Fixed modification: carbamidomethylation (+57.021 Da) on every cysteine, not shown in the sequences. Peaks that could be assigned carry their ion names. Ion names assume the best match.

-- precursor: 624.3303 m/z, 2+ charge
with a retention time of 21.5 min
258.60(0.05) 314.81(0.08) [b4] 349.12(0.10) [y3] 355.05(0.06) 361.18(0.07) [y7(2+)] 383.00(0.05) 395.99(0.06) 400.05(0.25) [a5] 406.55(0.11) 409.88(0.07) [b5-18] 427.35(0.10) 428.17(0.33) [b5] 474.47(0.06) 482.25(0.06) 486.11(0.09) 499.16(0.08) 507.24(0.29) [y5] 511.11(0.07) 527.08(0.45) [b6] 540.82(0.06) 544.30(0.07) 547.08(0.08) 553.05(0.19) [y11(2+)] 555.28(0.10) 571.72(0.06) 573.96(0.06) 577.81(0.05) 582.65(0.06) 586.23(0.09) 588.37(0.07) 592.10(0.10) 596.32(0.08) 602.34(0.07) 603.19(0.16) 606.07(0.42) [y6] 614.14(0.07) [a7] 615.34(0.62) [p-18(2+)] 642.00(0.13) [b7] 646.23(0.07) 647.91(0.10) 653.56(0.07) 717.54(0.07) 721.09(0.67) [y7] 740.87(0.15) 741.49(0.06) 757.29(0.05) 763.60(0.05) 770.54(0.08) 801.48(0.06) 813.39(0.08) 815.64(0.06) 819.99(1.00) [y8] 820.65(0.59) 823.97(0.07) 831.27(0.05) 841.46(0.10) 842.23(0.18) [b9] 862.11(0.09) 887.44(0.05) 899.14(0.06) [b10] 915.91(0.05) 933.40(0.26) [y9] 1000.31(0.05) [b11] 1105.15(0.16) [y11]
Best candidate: AAGDIVDVTGTTK (0.99)
Modified residues: none | Calculated monoisotopic mass: 1246.6405 Da | Bonds covered: 9 of 12 | Taxon: Trichococcus patagoniensis | Cleavage: one end was not made by the enzyme

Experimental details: The sample comes from Trichococcus patagoniensis. Sample conditions: strain: DSM 18806T; material: cells; treatment: growth at 0 °C; extract: French press lysate, in-gel tryptic digest; fraction: gel slice d. Proteins were subjected to digestion with trypsin. Instrument: LTQ Orbitrap; fragmentation: CID. Fragments were measured at unit resolution, so match them within 0.5 m/z.